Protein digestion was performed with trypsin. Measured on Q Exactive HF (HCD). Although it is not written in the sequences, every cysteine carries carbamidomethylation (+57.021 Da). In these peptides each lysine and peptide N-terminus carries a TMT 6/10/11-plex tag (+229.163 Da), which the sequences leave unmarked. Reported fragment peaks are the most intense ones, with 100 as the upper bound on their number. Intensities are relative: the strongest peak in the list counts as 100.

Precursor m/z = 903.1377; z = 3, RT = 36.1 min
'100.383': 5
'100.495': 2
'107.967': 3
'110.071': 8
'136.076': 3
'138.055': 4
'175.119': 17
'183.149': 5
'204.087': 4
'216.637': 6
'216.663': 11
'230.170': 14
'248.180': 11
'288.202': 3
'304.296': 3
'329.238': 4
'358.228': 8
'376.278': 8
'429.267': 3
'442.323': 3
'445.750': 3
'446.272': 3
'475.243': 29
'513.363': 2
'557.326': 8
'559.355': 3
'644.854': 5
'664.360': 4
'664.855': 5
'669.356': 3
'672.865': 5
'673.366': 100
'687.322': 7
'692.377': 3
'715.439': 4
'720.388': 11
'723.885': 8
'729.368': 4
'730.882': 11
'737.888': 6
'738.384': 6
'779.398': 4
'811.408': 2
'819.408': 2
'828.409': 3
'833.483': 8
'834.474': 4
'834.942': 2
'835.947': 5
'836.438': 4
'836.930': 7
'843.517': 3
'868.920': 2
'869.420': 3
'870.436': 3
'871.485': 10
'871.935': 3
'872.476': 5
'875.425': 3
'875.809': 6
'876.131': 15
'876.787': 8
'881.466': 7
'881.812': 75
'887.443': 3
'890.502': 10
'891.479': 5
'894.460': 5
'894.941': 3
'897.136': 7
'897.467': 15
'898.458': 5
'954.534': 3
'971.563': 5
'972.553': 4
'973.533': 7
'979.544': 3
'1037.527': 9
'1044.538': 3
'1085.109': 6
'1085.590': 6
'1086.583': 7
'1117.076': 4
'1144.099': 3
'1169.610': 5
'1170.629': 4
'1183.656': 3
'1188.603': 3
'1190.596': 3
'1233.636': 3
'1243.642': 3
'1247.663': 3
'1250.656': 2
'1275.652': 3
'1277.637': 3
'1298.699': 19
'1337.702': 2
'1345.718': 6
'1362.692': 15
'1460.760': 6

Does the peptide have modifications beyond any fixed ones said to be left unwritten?
Yes. Modification entry: oxidation on M11.

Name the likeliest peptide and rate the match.
TRPEFYLNSHM[Oxidation]DQQGVISAIR (99%)

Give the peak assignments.
110.071: imm(H)
136.076: imm(Y)
175.119: y1
230.170: tag ion
288.202: y2
358.228: y7++
446.272: y4
559.355: y5
669.356: b9++
715.439: y7
729.368: y13++
737.888: b10++
738.384: b10++ isotope
811.408: b11++
843.517: y8
868.920: b12++
869.420: b12++ isotope
897.136: precursor-H2O+++
897.467: precursor-NH3+++
954.534: y9-NH3
971.563: y9
1086.583: y10
1233.636: y11
1250.656: b8
1337.702: b9

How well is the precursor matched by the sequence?
+6.0 ppm, based on a calculated m/z of 903.1323.

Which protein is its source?
Collagen alpha-3(VI) chain (Col6a3, A0A8I6AHL9), residues 1074 to 1094; number of other genes with the same peptide: 1.

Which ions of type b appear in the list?
b8, b9, b10, b11 and b12.